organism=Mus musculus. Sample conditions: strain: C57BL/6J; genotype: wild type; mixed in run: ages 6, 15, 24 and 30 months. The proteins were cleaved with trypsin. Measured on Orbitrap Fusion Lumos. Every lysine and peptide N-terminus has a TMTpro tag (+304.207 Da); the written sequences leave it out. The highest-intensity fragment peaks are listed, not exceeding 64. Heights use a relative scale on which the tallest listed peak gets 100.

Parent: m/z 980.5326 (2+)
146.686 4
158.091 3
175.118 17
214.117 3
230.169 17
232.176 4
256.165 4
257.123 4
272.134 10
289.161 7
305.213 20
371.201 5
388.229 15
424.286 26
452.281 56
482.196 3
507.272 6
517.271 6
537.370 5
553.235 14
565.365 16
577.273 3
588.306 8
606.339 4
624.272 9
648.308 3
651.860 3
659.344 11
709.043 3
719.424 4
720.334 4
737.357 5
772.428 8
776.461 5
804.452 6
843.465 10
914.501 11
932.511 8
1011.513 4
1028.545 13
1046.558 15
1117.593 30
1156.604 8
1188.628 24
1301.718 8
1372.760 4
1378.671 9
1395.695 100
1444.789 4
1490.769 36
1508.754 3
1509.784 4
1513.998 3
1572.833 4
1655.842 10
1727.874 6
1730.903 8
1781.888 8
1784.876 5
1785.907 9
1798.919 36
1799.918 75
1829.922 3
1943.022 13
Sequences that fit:
* FLE(-h2o)QQNAALAAEVNR (prob. 90%)
Mods: dehydration on E3; Elemental formula: C80[13C]7H139N23[15N]2O26; Precursor mass error: +0.4 ppm; Share of listed intensity explained: 66%; Backbone bonds with an ion: 13 of 14; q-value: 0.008; Source protein: Desmin (Des, P31001); Protein's organism: Mus musculus
Fragment ions:
158.091,y1-NH3
175.118,y1
214.117,int. VN
256.165,int. AAL
257.123,int. QQ
272.134,y2-NH3
289.161,y2
305.213,cleaved tag
371.201,y3-NH3
388.229,y3
424.286,a1
452.281,b1
482.196,int. E(-h2o)QQN
517.271,y4
537.370,a2
565.365,b2
588.306,y5
659.344,y6
772.428,y7
776.461,a4
804.452,b4
843.465,y8
914.501,y9
932.511,b5
1011.513,y10-NH3
1028.545,y10
1046.558,b6
1117.593,b7
1156.604,y11
1188.628,b8
1301.718,b9
1372.760,b10
1378.671,y13-NH3
1395.695,y13
1490.769,y14-H2O
1572.833,b12